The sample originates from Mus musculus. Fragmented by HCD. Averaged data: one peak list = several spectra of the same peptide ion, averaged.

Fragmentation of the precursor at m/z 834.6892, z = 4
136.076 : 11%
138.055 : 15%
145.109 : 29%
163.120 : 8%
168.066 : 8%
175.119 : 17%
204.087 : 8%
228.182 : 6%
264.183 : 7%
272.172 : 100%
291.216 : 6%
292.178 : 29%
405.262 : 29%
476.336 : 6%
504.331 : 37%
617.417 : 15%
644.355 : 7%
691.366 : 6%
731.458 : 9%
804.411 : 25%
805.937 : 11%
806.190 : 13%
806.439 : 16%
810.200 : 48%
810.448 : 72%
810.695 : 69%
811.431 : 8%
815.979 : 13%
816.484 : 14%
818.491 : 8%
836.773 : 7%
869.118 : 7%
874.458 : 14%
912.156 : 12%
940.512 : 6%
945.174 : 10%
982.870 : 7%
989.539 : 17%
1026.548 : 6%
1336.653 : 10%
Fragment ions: y1+ +R 175.119, y2+ +P 272.172, b1+ +(+144.10)-F 292.178, b2+ +I 405.262, b3+ +V 504.331, b4+ +L 617.417, b5+ +N 731.458, b6+ +S 818.491, b12++ 815.979, y13-H3PO4++ 691.366, y15-H3PO4++ 804.411, y16-H3PO4++ 940.512, a1+ 264.183, a3+ 476.336, precursor-H3PO4++++ 810.200, cleaved tag 145.109, precursor-H3PO4++++ 13C 810.448, precursor-H3PO4++++ 13C2 810.695, b12++ 13C 816.484
Candidate: (+144.10)-FIVLNSLNQNAK(+144.10)PEGSEQAELGRLS(+79.97)PR
How sure: 0.80
Close rivals: (+144.10)-FIVLNSLNQNAK(+144.10)PEGS(+79.97)EQAELGRLSPR [0.05]
Organism: Mus musculus